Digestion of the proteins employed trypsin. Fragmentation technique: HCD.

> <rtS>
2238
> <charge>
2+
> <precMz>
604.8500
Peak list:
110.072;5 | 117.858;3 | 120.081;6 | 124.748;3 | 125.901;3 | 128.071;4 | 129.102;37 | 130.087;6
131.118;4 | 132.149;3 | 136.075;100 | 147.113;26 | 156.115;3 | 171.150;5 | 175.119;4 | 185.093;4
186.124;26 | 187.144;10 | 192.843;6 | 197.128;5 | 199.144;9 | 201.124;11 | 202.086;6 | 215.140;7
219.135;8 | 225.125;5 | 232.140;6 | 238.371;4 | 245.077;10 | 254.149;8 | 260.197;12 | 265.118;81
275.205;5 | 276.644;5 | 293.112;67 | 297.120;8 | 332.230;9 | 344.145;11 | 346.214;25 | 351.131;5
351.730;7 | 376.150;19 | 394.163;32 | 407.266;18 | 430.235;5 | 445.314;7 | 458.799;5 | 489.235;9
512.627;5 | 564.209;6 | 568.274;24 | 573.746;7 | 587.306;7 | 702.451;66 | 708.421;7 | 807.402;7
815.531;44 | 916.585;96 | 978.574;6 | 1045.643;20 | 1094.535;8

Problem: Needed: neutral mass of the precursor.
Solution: First m/z − 1.00728, then × 2: 1207.685 Da.

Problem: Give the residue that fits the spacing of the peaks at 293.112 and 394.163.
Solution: A difference of 101.051 is observed; it matches threonine (T), residue mass 101.048.

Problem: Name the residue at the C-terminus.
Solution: Lysine, K.

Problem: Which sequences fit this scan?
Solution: YETLVGTIGKK, probability 99%

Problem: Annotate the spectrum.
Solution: 147.113: y(1); 275.205: y(2); 332.230: y(3); 445.314: y(4); 702.451: y(7); 351.730: y(7) 2+; 815.531: y(8); 916.585: y(9); 458.799: y(9) 2+; 293.112: b(2); 394.163: b(3); 129.102: y(1)-H2O; 130.087: y(1)-NH3; 376.150: b(3)-H2O; 489.235: b(4)-H2O; 265.118: a(2); 186.124: int GK; 187.144: int TL-CO; 197.128: int TL-H2O; 215.140: int TL; 136.075: immonium Y